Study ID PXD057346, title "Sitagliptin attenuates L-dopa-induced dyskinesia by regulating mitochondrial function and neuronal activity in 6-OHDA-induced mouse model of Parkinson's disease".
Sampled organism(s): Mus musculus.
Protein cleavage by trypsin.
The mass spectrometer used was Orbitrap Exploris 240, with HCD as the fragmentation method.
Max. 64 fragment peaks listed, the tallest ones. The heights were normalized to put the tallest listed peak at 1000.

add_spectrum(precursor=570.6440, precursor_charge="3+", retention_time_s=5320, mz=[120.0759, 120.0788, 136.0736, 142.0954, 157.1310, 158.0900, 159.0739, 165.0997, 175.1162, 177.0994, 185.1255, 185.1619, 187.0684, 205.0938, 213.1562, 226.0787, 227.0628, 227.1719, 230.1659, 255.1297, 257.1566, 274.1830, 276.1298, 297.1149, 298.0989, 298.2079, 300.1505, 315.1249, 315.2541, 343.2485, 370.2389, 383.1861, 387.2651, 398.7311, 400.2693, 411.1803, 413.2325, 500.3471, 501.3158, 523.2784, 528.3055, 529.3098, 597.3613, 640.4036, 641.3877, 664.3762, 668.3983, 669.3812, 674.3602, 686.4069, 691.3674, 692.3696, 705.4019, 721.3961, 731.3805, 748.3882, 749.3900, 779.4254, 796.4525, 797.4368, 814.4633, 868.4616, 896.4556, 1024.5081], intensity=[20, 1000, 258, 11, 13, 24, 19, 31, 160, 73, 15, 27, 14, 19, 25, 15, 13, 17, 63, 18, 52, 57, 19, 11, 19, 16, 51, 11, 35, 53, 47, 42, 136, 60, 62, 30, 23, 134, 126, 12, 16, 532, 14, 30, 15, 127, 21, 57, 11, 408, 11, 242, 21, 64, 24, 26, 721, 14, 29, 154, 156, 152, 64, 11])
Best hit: [+229.1629]-LGEYGFQN[+0.9840]AILVR
Probability: 0.75
Not ruled out: [+229.1629]-LGEYGFQN[+0.9840]ALIVR (confidence 0.10)
Measured neutral mass: 1708.910 Da
Fragment matches, taking the likeliest candidate:
ion	m/z
y1	175.1162
y2	274.1830
y3	387.2651
y4	500.3471
y6	686.4069
y7	814.4633
b1	343.2485
b2	400.2693
b3	529.3098
b4	692.3696
b5	749.3900
b6	896.4556
b7	1024.5081
y1-NH3	158.0900
y2-NH3	257.1566
y3-NH3	370.2389
y6-NH3	669.3812
y7-NH3	797.4368
b4-H2O	674.3602
b5-H2O	731.3805
a1	315.2541
a3	501.3158
a4	664.3762
a5	721.3961
a6	868.4616
int(AI-CO)	157.1310
int(GE-CO)	159.0739
int(GF-CO)	177.0994
int(AI)	185.1255
int(LV-CO)	185.1619
int(GE)	187.0684
int(GF)	205.0938
int(LV)	213.1562
int(IL)	227.1719
int(FQ)	276.1298
int(AIL)	298.2079
int(N[+0.9840]AI)	300.1505
int(QN[+0.9840]A)	315.1249
int(N[+0.9840]AIL)	413.2325
imm F	120.0788
imm Y	136.0736
tag ion	230.1659